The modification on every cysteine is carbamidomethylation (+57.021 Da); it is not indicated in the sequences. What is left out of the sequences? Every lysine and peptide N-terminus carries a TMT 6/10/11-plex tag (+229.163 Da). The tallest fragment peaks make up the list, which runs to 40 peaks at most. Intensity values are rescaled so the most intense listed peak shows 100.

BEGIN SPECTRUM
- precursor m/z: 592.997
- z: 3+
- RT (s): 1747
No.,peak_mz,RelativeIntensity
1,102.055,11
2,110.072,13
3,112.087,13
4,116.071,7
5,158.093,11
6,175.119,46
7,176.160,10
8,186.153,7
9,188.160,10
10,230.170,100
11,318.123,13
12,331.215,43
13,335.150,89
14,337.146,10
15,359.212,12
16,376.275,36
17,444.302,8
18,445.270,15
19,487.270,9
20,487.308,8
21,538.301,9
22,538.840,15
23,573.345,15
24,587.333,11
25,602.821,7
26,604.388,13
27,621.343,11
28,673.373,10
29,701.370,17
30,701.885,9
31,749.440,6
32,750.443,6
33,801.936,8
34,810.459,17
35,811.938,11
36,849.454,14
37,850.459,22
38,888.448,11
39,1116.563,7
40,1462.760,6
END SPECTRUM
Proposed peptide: TIEEGELDKER, 99%
Mods: only the fixed ones | Calculated monoisotopic mass: 1775.9671 Da | Intensity explained: 44% | Backbone bonds with an ion: 7 of 10 | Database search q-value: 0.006 | Species: Mus musculus | Neutral mass: 1775.969 Da | Specificity: one end was not made by the enzyme | Residues the ladder does not order: G5-E6, L7-D8, K9-E10
Identified fragments:
m/z 230.17: tag ion
m/z 175.12: y_1
m/z 331.22: b_1
m/z 445.27: y_5(2+)
m/z 573.35: b_3
m/z 112.09: imm. R-NH3
m/z 102.06: imm. E
m/z 888.45: b_6
m/z 158.09: y_1-NH3
m/z 538.30: y_7(2+)
m/z 444.30: b_2
m/z 801.94: b_10(2+)
m/z 602.82: y_8(2+)
m/z 1116.56: b_8

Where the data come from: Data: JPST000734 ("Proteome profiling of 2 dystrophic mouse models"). Taxonomy: Mus musculus. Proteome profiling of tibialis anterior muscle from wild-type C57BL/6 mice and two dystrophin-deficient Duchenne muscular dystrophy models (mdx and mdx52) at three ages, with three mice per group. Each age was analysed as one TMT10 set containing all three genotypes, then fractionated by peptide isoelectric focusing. Protein cleavage by trypsin. The instrument was Q Exactive, and the fragmentation method was HCD.